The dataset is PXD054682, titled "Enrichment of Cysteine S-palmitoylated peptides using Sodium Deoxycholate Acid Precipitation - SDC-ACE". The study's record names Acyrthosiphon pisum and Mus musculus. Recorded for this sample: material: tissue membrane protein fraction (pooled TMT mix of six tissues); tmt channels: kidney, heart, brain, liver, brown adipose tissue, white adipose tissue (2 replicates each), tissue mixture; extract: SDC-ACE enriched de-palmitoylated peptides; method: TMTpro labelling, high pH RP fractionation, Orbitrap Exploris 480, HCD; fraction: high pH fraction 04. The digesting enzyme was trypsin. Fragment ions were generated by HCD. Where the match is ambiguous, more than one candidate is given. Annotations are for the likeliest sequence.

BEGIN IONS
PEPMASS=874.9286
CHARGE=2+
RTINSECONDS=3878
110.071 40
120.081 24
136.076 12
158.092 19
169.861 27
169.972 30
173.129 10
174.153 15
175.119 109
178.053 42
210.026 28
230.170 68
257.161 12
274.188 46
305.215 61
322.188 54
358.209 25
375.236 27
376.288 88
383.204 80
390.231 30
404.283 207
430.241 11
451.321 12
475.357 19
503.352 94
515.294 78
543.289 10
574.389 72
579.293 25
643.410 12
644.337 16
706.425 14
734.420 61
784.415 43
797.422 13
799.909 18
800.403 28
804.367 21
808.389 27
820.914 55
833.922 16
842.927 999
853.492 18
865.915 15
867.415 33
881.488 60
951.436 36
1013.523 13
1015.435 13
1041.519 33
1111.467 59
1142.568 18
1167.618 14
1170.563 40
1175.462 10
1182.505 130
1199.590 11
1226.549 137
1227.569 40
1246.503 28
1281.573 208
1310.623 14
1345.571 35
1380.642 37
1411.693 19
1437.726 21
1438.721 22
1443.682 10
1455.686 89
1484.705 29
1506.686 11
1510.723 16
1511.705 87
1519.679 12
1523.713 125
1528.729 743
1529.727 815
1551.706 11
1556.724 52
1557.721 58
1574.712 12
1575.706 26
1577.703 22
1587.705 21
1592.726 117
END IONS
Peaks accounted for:
ion	m/z
y1	175.119
y2	274.188
y3	375.236
y5	579.293
y8	1015.435
y9	1175.462
y10	1246.503
y11	1345.571
b1	404.283
b2	503.352
b3	574.389
b4	734.420
b5	881.488
b6	1041.519
b7	1170.563
y1-NH3	158.092
y2-NH3	257.161
y3-NH3	358.209
y5-CH4SO	515.294
y6-CH4SO	644.337
y7-CH4SO	804.367
y8-CH4SO	951.436
y9-CH4SO	1111.467
y10-CH4SO	1182.505
y11-CH4SO	1281.573
b9-CH4SO	1310.623
b11-H2O	1556.724
a1	376.288
a2	475.357
a4	706.425
a5	853.492
a6	1013.523
a7	1142.568
precursor-CH4SO++	842.927
precursor-H2O++	865.915
imm(F)	120.081
cleaved tag	305.215
b11-H2O iso1	1557.721
Sequence: (tmtpro)-VVAC(cam)FC(cam)EGM(ox)TVR
Assignment confidence: 0.99
PTMs: a TMTpro tag on the N-terminus, carbamidomethylation on C4, carbamidomethylation on C6 and oxidation on M9; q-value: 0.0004; Protein: Metabotropic glutamate receptor 5 (Grm5, Q3UVX5); Neutral mass: 1747.843 Da; Order taken from the database: G8-M9